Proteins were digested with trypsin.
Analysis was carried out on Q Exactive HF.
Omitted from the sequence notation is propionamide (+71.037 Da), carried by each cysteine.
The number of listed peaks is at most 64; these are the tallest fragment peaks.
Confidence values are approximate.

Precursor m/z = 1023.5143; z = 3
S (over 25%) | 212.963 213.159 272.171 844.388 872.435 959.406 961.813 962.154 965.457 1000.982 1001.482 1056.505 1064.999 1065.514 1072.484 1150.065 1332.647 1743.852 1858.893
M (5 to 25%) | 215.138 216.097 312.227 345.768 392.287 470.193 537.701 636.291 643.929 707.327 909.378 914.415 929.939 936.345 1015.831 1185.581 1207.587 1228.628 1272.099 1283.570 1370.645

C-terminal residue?
Arginine, i.e. R.

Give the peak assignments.
636.291 y4 | 707.327 y5 | 844.388 y6 | 959.406 y7 | 1072.484 y8 | 1185.581 y9 | 1332.647 y10 | 1743.852 y14 | 872.435 y14^2 | 1858.893 y15 | 929.939 y15^2 | 965.457 y16^2 | 1000.982 y17^2 | 1064.999 y18^2 | 1150.065 y20^2 | 213.159 b2 | 312.227 b3 | 1056.505 y18-NH3^2 | 1370.645 y24-NH3^2 | 216.097 internal-TN | 1001.482 y17^2+i

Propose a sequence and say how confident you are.
VIVTNENGLQAADPNSIFLIDHAWTCR
Est. probability: 0.99

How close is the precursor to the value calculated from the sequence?
The error is +0.8 ppm, given a calculated m/z of 1023.5135.

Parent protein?
Tubulin tyrosine ligase like 12 (TTLL12, Q08E58), residues 112 to 138.

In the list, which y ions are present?
y4, y5, y6, y7, y8, y9, y10, y14, y15, y16, y17, y18 and y20.

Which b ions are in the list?
b2 and b3.